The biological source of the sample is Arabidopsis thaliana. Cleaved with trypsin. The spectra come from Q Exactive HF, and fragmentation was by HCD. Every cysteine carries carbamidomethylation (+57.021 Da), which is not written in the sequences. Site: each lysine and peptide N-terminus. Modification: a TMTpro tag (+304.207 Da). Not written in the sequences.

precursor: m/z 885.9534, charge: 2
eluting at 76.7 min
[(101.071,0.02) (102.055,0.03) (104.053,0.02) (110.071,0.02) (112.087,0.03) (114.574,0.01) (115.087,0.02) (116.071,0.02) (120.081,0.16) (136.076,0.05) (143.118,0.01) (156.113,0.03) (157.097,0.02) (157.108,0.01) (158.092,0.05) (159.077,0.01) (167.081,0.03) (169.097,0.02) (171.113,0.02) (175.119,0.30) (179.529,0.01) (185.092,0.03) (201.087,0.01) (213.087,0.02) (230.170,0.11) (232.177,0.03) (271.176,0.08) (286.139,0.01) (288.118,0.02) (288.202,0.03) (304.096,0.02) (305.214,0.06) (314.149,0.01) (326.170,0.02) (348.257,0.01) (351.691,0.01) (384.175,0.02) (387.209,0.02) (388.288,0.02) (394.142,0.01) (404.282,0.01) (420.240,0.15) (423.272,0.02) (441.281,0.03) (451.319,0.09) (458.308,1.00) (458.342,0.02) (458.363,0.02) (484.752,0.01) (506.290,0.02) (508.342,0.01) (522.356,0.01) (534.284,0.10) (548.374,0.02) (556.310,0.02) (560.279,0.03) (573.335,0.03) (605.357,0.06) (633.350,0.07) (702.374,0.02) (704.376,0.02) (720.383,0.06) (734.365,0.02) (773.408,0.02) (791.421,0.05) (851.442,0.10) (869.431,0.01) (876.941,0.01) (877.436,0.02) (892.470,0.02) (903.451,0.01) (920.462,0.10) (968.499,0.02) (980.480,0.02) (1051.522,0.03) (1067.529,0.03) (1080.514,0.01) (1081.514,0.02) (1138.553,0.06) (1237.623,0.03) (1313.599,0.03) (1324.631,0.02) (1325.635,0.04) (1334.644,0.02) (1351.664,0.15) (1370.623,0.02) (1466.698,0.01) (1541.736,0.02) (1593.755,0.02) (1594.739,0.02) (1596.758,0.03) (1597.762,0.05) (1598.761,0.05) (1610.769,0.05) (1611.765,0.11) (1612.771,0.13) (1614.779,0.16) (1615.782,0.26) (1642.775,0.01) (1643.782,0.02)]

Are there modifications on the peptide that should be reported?
None to report.

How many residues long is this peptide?
13 residues in total.

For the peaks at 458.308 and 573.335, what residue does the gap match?
The separation is 115.027, consistent with aspartate (D) at residue mass 115.027.

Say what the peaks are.
y1+ +R: 175.12
y2+ +L: 288.20
y4+ +GI: 458.31
y5+ +D: 573.34
y6+ +M: 704.38
y7+ +F: 851.44
y8+ +E: 980.48
y9+ +A: 1051.52
y10+ +S: 1138.55
y11+ +V: 1237.62
y12+ +N: 1351.66
b1+ +D: 420.24
b2+ +N: 534.28
b3+ +V: 633.35
b4+ +S: 720.38
b5+ +A: 791.42
b6+ +E: 920.46
b7+ +F: 1067.53
b9+ +MD: 1313.60
b10+ +G: 1370.62
y1-H2O+: 157.11
y1-NH3+: 158.09
y2-NH3+: 271.18
y4-NH3+: 441.28
y5-NH3+: 556.31
y12-NH3+: 1334.64
b4-H2O+: 702.37
b5-H2O+: 773.41
a2+: 506.29
a3+: 605.36
a6+: 892.47
parent-H2O++: 876.94
parent-NH3++: 877.44
internal GI-CO: 143.12
internal SA: 159.08
internal GI: 171.11
internal AE: 201.09
internal DGI: 286.14
internal SAE: 288.12
internal MDG: 304.10
internal FMD: 394.14
immonium E: 102.06
immonium M: 104.05
immonium R-NH3: 112.09
immonium F: 120.08
tag ion: 305.21

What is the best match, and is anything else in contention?
DNVSAEFMDGILR
Confidence in the match: 99%
Next best: none

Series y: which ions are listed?
y1, y2, y4, y5, y6, y7, y8, y9, y10, y11 and y12.